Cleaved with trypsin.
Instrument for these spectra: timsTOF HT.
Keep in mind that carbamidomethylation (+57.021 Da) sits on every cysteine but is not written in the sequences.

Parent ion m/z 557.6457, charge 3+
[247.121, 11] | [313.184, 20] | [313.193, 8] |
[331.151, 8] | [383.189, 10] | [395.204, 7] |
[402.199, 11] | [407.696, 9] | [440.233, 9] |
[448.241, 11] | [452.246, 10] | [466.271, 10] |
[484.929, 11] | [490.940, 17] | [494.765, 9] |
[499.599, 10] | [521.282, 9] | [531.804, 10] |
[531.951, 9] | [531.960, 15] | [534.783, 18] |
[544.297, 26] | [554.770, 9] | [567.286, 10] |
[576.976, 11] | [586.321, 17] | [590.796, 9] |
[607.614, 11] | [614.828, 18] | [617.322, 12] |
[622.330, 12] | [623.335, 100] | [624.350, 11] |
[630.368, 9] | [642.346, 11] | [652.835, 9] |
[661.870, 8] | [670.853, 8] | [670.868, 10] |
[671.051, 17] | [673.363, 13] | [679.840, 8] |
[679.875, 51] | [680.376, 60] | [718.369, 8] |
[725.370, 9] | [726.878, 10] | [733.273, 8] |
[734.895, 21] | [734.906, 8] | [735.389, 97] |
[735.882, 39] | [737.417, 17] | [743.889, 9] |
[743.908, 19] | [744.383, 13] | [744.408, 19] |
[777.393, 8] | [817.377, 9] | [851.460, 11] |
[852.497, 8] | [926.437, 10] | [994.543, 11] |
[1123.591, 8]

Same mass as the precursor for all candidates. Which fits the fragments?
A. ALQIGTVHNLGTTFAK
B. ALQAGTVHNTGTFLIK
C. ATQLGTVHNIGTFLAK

Select A (ALQIGTVHNLGTTFAK). Match counts for b and y ions: 9 for A, 3 for B and 1 for C.

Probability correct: 0.99
What each peak is:
| m/z | ion |
|---|---|
| 466.27 | y4 |
| 737.42 | y7 |
| 851.46 | y8 |
| 494.77 | y9++ |
| 544.30 | y10++ |
| 623.34 | y12++ |
| 679.88 | y13++ |
| 743.91 | y14++ |
| 313.18 | b3 |
| 614.83 | y12-NH3++ |
| 670.87 | y13-H2O++ |
| 734.90 | y14-H2O++ |
| 735.39 | y14-NH3++ |
| 395.20 | int. GTVH |
| 680.38 | y13++ isotope |
| 744.41 | y14++ isotope |